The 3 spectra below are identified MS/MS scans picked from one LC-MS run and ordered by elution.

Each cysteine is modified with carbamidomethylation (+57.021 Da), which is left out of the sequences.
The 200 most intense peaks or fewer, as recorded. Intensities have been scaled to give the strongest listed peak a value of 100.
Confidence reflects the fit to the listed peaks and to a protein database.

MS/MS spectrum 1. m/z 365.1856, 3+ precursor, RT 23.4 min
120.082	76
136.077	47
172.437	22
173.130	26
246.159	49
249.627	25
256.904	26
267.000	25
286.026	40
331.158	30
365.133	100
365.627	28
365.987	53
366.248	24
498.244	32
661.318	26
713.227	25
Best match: LFTAYHDAR
Probability: 90%
Modifications: none | Elemental formula: C50H72N14O14 | Calculated monoisotopic mass: 1092.5352 Da
Matched peaks: F immonium = 120.08 | y2 = 246.16 | Y immonium = 136.08 | y4 = 498.24 | y5 2+ = 331.16 | y4 2+ = 249.63

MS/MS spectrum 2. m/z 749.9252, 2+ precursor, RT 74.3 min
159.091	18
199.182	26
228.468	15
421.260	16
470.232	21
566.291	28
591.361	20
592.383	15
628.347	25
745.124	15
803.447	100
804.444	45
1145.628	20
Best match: ILQNNLPDGIFVR
Probability: 90%
Modifications: none | Elemental formula: C68H111N19O19 | Calculated monoisotopic mass: 1497.8304 Da
Matched peaks: y7 = 803.45 | y7 iso1 = 804.44 | b5-NH3 = 566.29 | a2 = 199.18 | int LQNN = 470.23 | y5 = 591.36 | y3 = 421.26

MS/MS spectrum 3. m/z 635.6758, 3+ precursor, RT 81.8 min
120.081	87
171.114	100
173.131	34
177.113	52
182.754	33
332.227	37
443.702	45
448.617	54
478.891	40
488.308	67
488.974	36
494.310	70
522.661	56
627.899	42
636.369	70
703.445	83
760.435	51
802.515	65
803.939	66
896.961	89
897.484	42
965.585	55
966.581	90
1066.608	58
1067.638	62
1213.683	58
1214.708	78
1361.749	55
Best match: IGESSAFFTYVKSTVLR
Probability: 90%
Modifications: none | Elemental formula: C88H137N21O26 | Calculated monoisotopic mass: 1904.0044 Da
Matched peaks: b2 = 171.11 | F immonium = 120.08 | y6 = 703.45 | y7 = 802.52 | y9 = 1066.61 | y10 = 1213.68 | y8 = 965.59

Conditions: Derived from Arabidopsis thaliana. The study asks how the Arabidopsis circadian clock keeps a near-24 h period across ambient temperatures, focusing on the clock repressors TOC1 and PRR5 and their temperature-dependent ubiquitination and degradation by the E3 ligase LKP2. The digest was prepared with trypsin. Which instrument and fragmentation? Orbitrap Exploris 480 and HCD.